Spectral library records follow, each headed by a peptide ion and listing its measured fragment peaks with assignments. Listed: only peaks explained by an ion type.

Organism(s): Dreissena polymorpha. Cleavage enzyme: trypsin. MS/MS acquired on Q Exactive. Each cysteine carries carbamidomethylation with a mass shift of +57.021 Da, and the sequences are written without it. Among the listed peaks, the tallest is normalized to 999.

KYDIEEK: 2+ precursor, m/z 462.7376
'84.045' '18' Imm-E-H2O,
'84.081' '999' Imm-K-NH3,
'86.097' '221' Imm-L/I,
'101.108' '60' a1,
'102.055' '79' Imm-E,
'129.102' '712' y1-H2O,
'130.086' '140' y1-NH3,
'136.076' '192' Imm-Y,
'147.113' '162' y1,
'258.144' '144' y2-H2O,
'276.155' '121' y2,
'358.161' '16' internal DIE,
'387.187' '76' y3-H2O,
'390.166' '34' b3-NH3,
'392.183' '22' internal YDI,
'407.192' '18' b3,
'454.229' '59' precursor-NH3(2+),
'518.286' '68' y4,
'633.306' '88' y5,
'796.373' '130' y6
Certainty: 99%

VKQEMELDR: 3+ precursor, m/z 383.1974
'84.045' '306' Imm-E-H2O,
'84.081' '900' Imm-K-NH3,
'86.097' '878' Imm-L/I,
'101.071' '151' Imm-Q,
'102.055' '283' Imm-E,
'104.053' '368' Imm-M,
'112.087' '99' Imm-R-NH3,
'158.092' '107' y1-NH3,
'175.119' '999' y1,
'273.118' '119' y2-NH3,
'290.145' '221' y2,
'386.204' '38' y3-NH3,
'403.229' '422' y3,
'514.258' '184' y4-H2O,
'532.273' '325' y4,
'663.313' '39' y5,
'792.354' '88' y6
Certainty: 99%